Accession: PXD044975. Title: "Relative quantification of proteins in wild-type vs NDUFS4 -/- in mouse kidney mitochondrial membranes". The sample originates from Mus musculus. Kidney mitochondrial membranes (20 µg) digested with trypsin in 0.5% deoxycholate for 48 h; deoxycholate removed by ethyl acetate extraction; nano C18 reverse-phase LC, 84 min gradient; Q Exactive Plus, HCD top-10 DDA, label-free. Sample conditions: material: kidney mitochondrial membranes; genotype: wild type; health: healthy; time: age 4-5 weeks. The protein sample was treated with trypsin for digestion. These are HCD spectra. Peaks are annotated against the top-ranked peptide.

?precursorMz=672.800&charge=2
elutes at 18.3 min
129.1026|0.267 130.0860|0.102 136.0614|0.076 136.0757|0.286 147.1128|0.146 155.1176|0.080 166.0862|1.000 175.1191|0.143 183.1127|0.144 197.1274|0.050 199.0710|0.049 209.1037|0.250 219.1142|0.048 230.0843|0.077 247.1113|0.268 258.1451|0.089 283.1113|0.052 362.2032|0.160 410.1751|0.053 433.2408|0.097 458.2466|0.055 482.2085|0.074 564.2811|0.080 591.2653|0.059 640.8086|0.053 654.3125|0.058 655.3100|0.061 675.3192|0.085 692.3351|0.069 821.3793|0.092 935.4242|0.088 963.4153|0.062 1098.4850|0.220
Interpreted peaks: 129.1026 (y1-H2O), 130.0860 (y1-NH3), 136.0757 (imm(Y)), 147.1128 (y1), 183.1127 (b2-CH4SO), 219.1142 (a2), 247.1113 (b2), 258.1451 (y2-NH3), 362.2032 (y3), 410.1751 (b3), 433.2408 (y4), 564.2811 (y5), 675.3192 (y6-NH3), 692.3351 (y6), 821.3793 (y7), 935.4242 (y8), 1098.4850 (y9)
Likeliest peptide: VM(+15.99)YNEQMASQK (prob. 0.99)
Chemical formula: C55H89N15O20S2; Explained intensity: 51%; Backbone bonds with an ion: 8 of 10; Protein match: UbiE1 (Tmt1a, Q1XG79); Protein positions: 45-55; Organism: Mus musculus; Measured neutral mass: 1343.585 Da; Termini: one end was not made by the enzyme; Residues the ladder does not order: V1-M2, S9-Q10